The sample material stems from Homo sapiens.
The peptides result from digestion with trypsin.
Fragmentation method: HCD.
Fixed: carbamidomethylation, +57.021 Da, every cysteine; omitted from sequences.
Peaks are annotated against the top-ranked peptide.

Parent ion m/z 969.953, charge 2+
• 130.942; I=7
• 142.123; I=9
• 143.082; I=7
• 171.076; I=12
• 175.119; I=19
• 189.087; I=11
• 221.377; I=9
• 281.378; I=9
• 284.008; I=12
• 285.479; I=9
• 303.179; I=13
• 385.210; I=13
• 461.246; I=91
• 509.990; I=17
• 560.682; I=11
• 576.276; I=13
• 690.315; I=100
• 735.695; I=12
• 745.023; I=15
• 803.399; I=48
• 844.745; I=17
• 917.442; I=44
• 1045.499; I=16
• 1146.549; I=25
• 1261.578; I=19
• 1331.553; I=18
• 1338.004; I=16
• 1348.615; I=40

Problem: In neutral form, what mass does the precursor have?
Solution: It is 1937.891 Da, since (m/z − 1.00728) × 2 gives that value.

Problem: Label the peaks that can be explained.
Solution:
175.119 → y1
303.179 → y2
461.246 → y4
576.276 → y5
690.315 → y6
803.399 → y7
917.442 → y8
1045.499 → y9
1146.549 → y10
1261.578 → y11
1348.615 → y12
385.210 → b4-H2O
171.076 → TS-H2O internal
189.087 → TS internal

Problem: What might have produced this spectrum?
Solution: {"LTSTSTSDTQNINN[+0.9840]SAQR": "98%"}

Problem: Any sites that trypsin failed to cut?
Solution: None present.

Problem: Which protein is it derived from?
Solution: Fibroblast growth factor receptor substrate 2 (FRS2, Q8WU20), residues 325 to 342.

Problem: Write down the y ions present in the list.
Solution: y1, y2, y4, y5, y6, y7, y8, y9, y10, y11 and y12.